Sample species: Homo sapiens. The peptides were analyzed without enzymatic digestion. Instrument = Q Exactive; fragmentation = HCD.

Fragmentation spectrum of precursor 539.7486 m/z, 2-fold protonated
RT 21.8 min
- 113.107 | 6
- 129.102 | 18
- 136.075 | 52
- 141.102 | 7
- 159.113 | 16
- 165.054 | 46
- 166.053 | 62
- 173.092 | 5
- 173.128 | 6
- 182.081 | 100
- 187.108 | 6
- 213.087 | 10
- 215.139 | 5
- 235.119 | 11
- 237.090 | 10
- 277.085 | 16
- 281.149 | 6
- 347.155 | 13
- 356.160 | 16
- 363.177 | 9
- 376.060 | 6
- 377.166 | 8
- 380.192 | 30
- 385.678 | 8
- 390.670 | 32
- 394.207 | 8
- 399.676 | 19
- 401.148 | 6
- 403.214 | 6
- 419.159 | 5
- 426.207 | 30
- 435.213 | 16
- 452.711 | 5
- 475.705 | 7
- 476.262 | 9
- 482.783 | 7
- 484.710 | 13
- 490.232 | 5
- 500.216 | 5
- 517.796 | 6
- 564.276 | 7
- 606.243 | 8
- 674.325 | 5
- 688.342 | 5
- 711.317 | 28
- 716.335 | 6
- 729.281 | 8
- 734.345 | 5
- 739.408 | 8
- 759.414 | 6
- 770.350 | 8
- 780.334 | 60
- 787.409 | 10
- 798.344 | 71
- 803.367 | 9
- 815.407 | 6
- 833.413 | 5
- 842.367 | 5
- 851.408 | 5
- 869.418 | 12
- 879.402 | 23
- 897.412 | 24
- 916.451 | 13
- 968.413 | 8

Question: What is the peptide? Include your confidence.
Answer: {"IEHPSM[+15.9949]SVY": "almost certain"}

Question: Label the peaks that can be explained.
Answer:
mz,ion
182.08,y(1)
281.15,y(2)
380.19,b(3)
564.28,b(5)
711.32,b(6)
356.16,b(6)^2+
798.34,b(7)
399.68,b(7)^2+
897.41,b(8)
347.16,b(6)-18^2+
734.35,b(7)-64
780.33,b(7)-18
390.67,b(7)-18^2+
833.41,b(8)-64
879.40,b(8)-18
215.14,a(2)
770.35,a(7)
869.42,a(8)
159.11,int SV-28
187.11,int SV
235.12,int HP
419.16,int PSM[+15.9949]S
136.08,Imm-Y

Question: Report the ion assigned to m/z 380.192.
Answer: m/z 380.192 is labelled b(3), which refers to the first 3 residues (IEH), charge 1+.

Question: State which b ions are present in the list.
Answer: b3, b5, b6, b7 and b8.

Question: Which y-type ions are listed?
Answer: y1 and y2.

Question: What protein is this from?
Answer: Tumor protein p53-inducible nuclear protein 1 (TP53INP1, Q96A56), residues 124 to 132 (other genes whose proteins hold it: 1).